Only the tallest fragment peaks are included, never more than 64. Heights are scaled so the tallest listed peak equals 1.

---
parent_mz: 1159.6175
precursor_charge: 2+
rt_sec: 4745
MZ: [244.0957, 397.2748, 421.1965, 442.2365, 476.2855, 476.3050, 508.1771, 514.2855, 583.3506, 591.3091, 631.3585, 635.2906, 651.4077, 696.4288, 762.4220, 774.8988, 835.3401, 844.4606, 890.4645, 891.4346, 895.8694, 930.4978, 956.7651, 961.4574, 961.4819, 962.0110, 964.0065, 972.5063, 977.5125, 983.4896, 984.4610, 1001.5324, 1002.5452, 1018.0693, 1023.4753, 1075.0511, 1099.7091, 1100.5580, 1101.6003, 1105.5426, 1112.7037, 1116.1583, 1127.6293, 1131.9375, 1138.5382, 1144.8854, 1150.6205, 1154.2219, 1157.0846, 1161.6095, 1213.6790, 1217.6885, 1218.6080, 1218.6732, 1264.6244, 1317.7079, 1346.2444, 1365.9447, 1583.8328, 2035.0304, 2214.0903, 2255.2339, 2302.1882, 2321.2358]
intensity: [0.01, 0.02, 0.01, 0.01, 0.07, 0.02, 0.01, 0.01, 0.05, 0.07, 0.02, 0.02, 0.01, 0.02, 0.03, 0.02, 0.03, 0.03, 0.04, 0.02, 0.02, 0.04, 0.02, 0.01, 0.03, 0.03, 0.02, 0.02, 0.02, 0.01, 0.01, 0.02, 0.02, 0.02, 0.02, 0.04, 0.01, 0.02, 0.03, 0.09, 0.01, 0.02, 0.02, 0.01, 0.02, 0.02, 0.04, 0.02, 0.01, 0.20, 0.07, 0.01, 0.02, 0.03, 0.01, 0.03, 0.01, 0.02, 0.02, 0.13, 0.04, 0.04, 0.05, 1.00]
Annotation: 476.2855 [y4+], 591.3091 [y5+ +D], 890.4645 [y8+ +EGI], 1105.5426 [y10+ +SQ], 1317.7079 [y12+ +VL], 961.4819 [y18++], 2035.0304 [y19+ +I], 397.2748 [b4+], 583.3506 [b6+ +GE], 696.4288 [b7+ +I], 930.4978 [b9+ +M(ox)S], 1001.5324 [b10+ +A], 1213.6790 [b12+ +VL], 1150.6205 [precursor-H2O++]
Assignment: GLLIGEIM(ox)SAVLSQEGIDSLTR [very likely, 90%]
Intensity explained: 25% | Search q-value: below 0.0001 | From protein: Complement component 5 (C5, A0A0F6QMJ3) | Species: Bos taurus

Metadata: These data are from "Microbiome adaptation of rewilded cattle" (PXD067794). Species of origin: Bos taurus. Conditions of this sample: material: feces; setting: rewilded free-ranging herd, forest and coastal foraging; extract: microbial cell protein, in-gel tryptic digest. The sample was digested using trypsin. Source instrument: timsTOF Pro.